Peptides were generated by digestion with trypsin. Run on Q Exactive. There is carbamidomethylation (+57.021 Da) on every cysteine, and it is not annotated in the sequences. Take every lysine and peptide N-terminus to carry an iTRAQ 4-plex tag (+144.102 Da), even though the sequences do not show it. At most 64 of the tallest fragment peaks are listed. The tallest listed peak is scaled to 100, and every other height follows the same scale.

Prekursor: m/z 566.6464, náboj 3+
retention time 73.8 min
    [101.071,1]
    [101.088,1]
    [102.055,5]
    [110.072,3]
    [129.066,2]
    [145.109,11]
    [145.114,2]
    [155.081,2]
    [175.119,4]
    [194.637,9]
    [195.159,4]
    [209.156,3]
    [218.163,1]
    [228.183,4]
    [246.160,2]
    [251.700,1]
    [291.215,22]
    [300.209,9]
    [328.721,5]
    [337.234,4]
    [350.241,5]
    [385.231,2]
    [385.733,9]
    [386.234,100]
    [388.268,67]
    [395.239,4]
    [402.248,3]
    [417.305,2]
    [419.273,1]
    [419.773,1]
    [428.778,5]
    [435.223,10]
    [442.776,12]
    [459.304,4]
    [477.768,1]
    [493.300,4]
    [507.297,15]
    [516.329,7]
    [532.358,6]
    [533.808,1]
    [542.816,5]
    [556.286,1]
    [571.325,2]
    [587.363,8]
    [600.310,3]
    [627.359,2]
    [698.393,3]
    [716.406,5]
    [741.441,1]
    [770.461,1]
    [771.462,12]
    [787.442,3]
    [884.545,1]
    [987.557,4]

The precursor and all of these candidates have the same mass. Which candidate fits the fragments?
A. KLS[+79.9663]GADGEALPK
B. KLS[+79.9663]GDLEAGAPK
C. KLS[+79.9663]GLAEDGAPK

B fits best. Matched b and y fragment ions: 5 for A, 11 for B and 7 for C.

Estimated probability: 0.99
Peak labels: y1 (291.215), y2 (388.268), y2++ (194.637), y3 (459.304), y4 (516.329), y5 (587.363), y6 (716.406), b1 (417.305), b1++ (209.156), b5++ (435.223), b7++ (556.286), y6-H2O (698.393), b3-H3PO4++ (300.209), b4-H3PO4++ (328.721), b5-H3PO4 (771.462), b5-H3PO4++ (386.234), b6-H3PO4 (884.545), b6-H3PO4++ (442.776), b7-H3PO4++ (507.297), b8-H3PO4++ (542.816), b9-H3PO4++ (571.325), internal AG-CO (101.071), internal AG (129.066), imm. E (102.055), whole tag (145.109)